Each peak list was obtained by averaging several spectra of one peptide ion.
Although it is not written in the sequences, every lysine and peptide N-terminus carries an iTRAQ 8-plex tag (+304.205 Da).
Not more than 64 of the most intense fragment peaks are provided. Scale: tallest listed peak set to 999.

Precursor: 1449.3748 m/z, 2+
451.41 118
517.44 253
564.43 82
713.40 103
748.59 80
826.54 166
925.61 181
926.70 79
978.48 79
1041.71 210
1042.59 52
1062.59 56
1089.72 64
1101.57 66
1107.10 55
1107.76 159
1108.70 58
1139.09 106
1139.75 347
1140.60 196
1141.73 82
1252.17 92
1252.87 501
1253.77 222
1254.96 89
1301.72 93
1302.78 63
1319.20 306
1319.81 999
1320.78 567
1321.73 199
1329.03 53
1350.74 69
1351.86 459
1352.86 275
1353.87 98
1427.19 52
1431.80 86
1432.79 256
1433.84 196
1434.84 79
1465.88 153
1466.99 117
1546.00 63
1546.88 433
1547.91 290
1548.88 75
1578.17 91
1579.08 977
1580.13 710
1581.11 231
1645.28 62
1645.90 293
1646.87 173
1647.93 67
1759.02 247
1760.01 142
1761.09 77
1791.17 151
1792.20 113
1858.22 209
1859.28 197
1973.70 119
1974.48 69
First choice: VLPVIVDVIVNLPDETEAILK [near certain]
Elemental formula: C120[13C]14H229N29[15N]2O38
Monoisotopic mass: 2896.7350 Da
Explained intensity: 78%
Bond coverage: 14 of 20
From protein: Protein REDUCED CHLOROPLAST COVERAGE 1 (REC1, F4HS99)
Location: 21-41
Stretches of unproven order: V1-L2, P3-V4, P13-D14, E15-E17, A18-I19
Peak assignments:
451.41 118 y1
517.44 253 b2
564.43 82 y2
713.40 103 b4
748.59 80 y4
826.54 166 b5
925.61 181 b6
926.70 79 b6 M+1
978.48 79 unknown
1041.71 210 unknown
1042.59 52 unknown
1062.59 56 unknown
1089.72 64 y7-H2O
1101.57 66 unknown
1107.10 55 unknown
1107.76 159 y7
1108.70 58 y7 M+1
1139.09 106 unknown
1139.75 347 b8
1140.60 196 b8 M+1
1141.73 82 unknown
1252.17 92 unknown
1252.87 501 b9
1253.77 222 b9 M+1
1254.96 89 unknown
1301.72 93 y9-H2O
1302.78 63 unknown
1319.20 306 unknown
1319.81 999 y9
1320.78 567 y9 M+1
1321.73 199 unknown
1329.03 53 unknown
1350.74 69 unknown
1351.86 459 b10
1352.86 275 b10 M+1
1353.87 98 unknown
1427.19 52 unknown
1431.80 86 unknown
1432.79 256 y10
1433.84 196 y10 M+1
1434.84 79 unknown
1465.88 153 b11
1466.99 117 b11 M+1
1546.00 63 unknown
1546.88 433 y11
1547.91 290 y11 M+1
1548.88 75 unknown
1578.17 91 unknown
1579.08 977 b12
1580.13 710 b12 M+1
1581.11 231 unknown
1645.28 62 unknown
1645.90 293 y12
1646.87 173 y12 M+1
1647.93 67 unknown
1759.02 247 y13
1760.01 142 y13 M+1
1761.09 77 unknown
1791.17 151 b14
1792.20 113 b14 M+1
1858.22 209 y14
1859.28 197 y14 M+1
1973.70 119 unknown
1974.48 69 unknown

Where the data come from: Taxon: Arabidopsis thaliana. Fragmentation type: CID. Fragment masses are of low resolution, good to about 0.5 m/z.